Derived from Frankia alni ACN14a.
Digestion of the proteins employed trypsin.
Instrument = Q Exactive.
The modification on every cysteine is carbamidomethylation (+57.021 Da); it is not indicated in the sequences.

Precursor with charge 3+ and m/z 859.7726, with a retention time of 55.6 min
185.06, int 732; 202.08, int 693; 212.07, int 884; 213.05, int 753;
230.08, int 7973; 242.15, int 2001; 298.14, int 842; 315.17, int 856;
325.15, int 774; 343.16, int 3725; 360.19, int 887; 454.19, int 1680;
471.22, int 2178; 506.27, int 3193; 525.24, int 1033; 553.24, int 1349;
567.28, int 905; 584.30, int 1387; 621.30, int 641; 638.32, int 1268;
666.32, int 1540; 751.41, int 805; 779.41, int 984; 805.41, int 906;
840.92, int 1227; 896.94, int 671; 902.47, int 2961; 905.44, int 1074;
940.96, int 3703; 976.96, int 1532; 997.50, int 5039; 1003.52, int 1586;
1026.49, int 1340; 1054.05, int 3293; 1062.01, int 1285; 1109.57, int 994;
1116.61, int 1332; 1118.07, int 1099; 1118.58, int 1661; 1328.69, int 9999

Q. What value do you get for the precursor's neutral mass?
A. 2576.296 Da, calculated as (m/z − 1.00728) × 3.

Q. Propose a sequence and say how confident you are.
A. DNLQIIAEASGHPDITPALDSFPR (99%)

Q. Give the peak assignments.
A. y4 at 506.27, y5 at 621.30, y8 at 902.47, y9 at 1003.52, y10 at 1116.61, y12 at 1328.69, y16++ at 840.92, y17++ at 905.44, y18++ at 940.96, y19++ at 997.50, y20++ at 1054.05, y21++ at 1118.07, b2 at 230.08, b3 at 343.16, b4 at 471.22, b5 at 584.30, y21-NH3++ at 1109.57, b2-H2O at 212.07, b2-NH3 at 213.05, b3-H2O at 325.15, b4-NH3 at 454.19, b5-NH3 at 567.28, a2 at 202.08, a3 at 315.17, int. LQ at 242.15, y21++ 13C at 1118.58